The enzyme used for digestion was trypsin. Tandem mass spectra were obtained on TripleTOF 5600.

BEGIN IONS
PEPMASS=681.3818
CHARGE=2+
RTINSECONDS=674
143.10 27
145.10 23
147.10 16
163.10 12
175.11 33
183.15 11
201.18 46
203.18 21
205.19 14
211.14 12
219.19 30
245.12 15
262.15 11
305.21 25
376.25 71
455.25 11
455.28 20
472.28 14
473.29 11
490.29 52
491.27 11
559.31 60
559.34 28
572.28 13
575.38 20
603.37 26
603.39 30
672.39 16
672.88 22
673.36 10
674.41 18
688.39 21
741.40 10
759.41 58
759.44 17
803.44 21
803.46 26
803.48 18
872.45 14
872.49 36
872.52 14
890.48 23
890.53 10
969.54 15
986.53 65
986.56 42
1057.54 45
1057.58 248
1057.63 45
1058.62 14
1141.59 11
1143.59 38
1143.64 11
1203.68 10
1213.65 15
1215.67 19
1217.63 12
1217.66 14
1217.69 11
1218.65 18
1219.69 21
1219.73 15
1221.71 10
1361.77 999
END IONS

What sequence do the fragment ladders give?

The 2+ precursor ion, m/z 681.3818, has neutral mass 1360.749 Da.

In the y series, reading runs from the C-terminus and begins at water plus a proton (19.018):
y1 175.11: +156.09 = R
y2 262.15: +87.04 = S
y4 472.28: +210.13 = a gap that may be L/I + P (this step gives no order)
y5 559.31: +87.03 = S
y7 759.41: +200.10 = a gap that may be L/I + S, or T + V (this step gives no order)
y8 872.49: +113.08 = L/I
y9 986.53: +114.04 = N
What is left from the last y ion to MH+: 375.23 = A with the terminal +304.21

b series from the N-terminal end, starting value H+ (1.007):
b1 376.25: +375.24 = A with the terminal +304.21
b2 490.29: +114.04 = N
b3 603.37: +113.08 = L/I
b4 674.41: +71.04 = A
b5 803.46: +129.05 = E
b6 890.48: +87.02 = S

That gives [+304.2054]-ANLAES(210.13 Da)SR; these steps do not settle the rest. Mass does not tell L from I, so L stands for either.

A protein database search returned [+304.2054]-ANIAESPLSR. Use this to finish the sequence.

210.13 = PL (calculated 210.137)
Calculated mass 1360.762 Da; observed 1360.749 Da.

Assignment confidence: 0.99
Explained peaks: [(175.11, "y(1)"), (245.12, "y(2)-NH3"), (262.15, "y(2)"), (305.21, "tag ion"), (376.25, "b(1)"), (472.28, "y(4)"), (490.29, "b(2)"), (559.31, "y(5)"), (575.38, "a(3)"), (603.37, "b(3)"), (672.39, "precursor-H2O++"), (672.88, "precursor-NH3++"), (674.41, "b(4)"), (741.40, "y(7)-H2O"), (759.41, "y(7)"), (803.46, "b(5)"), (872.49, "y(8)"), (890.48, "b(6)"), (969.54, "b(7)-H2O"), (986.53, "y(9)"), (1361.77, "precursor")]